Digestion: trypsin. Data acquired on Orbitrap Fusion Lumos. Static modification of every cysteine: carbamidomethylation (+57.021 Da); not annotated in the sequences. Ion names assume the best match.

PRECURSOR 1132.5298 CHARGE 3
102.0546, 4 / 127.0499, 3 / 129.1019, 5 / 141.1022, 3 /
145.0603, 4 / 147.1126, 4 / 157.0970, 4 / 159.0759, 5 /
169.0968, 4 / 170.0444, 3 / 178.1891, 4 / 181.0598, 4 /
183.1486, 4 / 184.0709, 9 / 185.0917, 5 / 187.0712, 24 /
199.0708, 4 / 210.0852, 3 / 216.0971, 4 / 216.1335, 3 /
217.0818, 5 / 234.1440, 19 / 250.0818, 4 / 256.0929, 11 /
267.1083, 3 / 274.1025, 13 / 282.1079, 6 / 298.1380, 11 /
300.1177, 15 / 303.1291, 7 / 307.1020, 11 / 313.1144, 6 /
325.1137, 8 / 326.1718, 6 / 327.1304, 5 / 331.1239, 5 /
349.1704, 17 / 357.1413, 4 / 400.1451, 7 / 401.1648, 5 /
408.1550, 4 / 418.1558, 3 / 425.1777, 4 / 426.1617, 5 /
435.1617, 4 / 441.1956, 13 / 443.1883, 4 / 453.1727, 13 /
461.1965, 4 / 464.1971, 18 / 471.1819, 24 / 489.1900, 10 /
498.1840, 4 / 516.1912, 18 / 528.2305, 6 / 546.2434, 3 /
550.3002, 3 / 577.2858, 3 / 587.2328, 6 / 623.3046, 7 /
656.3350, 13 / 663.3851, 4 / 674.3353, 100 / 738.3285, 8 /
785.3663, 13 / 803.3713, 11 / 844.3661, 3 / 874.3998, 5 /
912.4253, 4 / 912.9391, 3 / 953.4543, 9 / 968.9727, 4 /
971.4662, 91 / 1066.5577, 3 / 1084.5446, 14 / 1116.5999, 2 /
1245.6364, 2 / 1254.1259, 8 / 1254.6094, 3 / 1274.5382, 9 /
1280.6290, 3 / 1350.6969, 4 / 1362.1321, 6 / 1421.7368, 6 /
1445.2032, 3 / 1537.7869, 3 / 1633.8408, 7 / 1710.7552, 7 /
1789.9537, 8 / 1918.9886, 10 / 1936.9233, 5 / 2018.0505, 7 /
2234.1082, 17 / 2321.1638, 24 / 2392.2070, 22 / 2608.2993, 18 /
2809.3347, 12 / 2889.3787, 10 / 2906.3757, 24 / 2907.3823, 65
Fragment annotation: y1 at 147.11, y2 at 234.14, y3 at 349.17, y4 at 464.20, y5 at 577.29, y6 at 674.34, y7 at 803.37, y8 at 874.40, y9 at 971.47, y10 at 1084.54, y16 at 1633.84, y17 at 1789.95, y18 at 1918.99, y19 at 2018.05, y21 at 2234.11, y22 at 2321.16, y23 at 2392.21, y24++ at 1254.13, y25 at 2608.30, y26++ at 1362.13, y28 at 2907.38, b2 at 145.06, b4 at 331.12, b5 at 418.16, b6 at 489.19, y1-H2O at 129.10, y2-H2O at 216.13, y6-H2O at 656.34, y7-H2O at 785.37, y9-H2O at 953.45, y10-H2O at 1066.56, y28-H2O at 2889.38, y28-H2O++ at 1445.20, b2-H2O at 127.05, b3-H2O at 184.07, b4-H2O at 313.11, b5-H2O at 400.15, b6-H2O at 471.18, a4 at 303.13, a6 at 461.20, internal AP-CO at 141.10, internal PS-CO at 157.10, internal SA at 159.08, internal AP at 169.10, internal PS at 185.09, internal GE at 187.07, internal ES-H2O at 199.07, internal ES at 217.08, internal SGE-H2O at 256.09, internal SGE at 274.10, internal PSD-H2O at 282.11, internal PAE at 298.14, internal PSD at 300.12, internal PLD at 326.17, internal PSDT at 401.16, internal PLDD at 441.20, internal PSDTD at 516.19, internal PLDDS at 528.23, internal PGPGQI at 550.30, internal PSDTDA at 587.23, internal PAEPLD at 623.30, immonium E at 102.05
Peptide: GSGESAPSDTDASSEVERPGPGQILPAEPLDDSK (confidence 0.99)
Modified residues: none
Bond coverage: 24 of 33
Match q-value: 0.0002
Observed mass: 3394.568 Da